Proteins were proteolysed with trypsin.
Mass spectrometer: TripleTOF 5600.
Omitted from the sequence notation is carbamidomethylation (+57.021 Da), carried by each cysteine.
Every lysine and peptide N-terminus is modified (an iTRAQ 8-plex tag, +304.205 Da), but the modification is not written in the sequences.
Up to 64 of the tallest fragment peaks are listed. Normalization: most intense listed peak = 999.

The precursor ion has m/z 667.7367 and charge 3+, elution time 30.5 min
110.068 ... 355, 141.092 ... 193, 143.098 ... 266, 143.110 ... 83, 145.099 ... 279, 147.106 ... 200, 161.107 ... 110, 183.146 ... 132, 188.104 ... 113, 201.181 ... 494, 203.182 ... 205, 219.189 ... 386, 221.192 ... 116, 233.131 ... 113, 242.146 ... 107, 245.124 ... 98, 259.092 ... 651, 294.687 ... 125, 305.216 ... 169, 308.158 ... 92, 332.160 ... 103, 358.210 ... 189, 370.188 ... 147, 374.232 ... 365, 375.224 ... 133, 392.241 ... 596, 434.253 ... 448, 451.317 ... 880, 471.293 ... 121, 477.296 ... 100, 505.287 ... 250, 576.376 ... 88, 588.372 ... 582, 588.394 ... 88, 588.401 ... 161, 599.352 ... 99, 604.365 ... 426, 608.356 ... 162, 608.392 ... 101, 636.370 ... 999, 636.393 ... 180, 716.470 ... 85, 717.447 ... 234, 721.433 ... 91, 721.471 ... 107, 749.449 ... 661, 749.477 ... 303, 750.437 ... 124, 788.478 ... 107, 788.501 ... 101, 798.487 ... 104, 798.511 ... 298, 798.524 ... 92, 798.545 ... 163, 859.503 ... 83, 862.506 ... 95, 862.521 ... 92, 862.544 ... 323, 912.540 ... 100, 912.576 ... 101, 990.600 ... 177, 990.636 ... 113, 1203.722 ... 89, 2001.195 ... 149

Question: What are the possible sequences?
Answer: SPFLLQVNPIHK
Confidence in the match: confident
Alternative assignments: none

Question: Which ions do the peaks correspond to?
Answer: b3 (636.370), y1 (451.317), b4 (749.449), b1 (392.241), y2 (588.372), imm H (110.068), b5 (862.544), y4 (798.511), int PFL (358.210), b6 (990.600), parent (2001.195), y2++ (294.687), b2-H2O (471.293), y5 (912.540), int PFLLQ (599.352), b8 (1203.722)

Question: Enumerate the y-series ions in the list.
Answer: y1, y2, y4 and y5.

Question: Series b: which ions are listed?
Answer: b1, b3, b4, b5, b6 and b8.

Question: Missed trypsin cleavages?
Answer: No.